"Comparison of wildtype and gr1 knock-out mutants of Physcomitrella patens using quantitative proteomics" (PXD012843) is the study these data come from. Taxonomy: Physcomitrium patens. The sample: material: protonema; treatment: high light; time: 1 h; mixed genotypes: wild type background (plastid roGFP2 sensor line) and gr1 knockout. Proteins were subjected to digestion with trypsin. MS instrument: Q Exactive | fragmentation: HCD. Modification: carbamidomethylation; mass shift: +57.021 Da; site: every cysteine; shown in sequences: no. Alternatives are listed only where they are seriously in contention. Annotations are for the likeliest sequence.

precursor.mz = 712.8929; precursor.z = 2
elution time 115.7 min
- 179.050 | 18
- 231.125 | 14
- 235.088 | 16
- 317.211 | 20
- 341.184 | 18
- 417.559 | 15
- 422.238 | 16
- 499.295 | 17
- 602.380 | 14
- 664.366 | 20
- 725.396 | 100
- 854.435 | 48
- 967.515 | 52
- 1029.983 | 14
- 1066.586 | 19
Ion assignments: 341.184 (b4-H2O); 499.295 (y5); 725.396 (y7); 854.435 (y8); 967.515 (y9); 1066.586 (y10)
Candidate sequences:
1. LGSTVLEPEAPGVR, 0.90
Theoretical neutral mass: 1423.7671 Da
Mass error: +2.9 ppm
Explained intensity: 63%
From protein: signal peptidase I (LOC112275513, A0A2K1IJE7)
Protein positions: 286-299
Organism: Physcomitrium patens
Precursor neutral mass: 1423.771 Da
Stretches of unproven order: L1-T4, P8-E9, A10-R14